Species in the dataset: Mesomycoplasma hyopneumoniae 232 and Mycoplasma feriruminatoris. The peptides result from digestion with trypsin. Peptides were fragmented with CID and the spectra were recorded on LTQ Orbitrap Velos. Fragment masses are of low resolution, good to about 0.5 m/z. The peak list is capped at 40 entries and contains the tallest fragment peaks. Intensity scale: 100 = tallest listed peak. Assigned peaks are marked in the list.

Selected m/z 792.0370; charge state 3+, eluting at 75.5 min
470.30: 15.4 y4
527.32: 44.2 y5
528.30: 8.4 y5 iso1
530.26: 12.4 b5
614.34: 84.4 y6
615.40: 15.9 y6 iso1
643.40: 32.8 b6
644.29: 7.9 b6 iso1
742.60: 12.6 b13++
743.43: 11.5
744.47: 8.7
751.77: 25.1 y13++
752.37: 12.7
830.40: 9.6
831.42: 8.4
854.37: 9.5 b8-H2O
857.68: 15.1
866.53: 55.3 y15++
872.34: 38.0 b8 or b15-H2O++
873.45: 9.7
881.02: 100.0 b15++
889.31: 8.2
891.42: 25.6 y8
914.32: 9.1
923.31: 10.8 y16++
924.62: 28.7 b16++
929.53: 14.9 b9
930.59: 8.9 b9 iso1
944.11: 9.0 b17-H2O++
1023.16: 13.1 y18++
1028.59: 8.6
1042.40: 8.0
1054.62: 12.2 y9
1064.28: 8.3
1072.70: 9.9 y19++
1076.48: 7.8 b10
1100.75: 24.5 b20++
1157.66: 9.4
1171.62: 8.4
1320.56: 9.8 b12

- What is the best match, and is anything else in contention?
  MVVAEITQGM[+15.9949]DEYNYSGPVVR
Confidence: almost certain, 99%
Alternative assignments: none found

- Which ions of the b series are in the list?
  b5, b6, b9, b10, b12, b13, b15, b16 and b20.

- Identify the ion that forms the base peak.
  For m/z 881.02, the assignment is b15++: the first 15 residues (MVVAEITQGMDEYNY), charge 2+.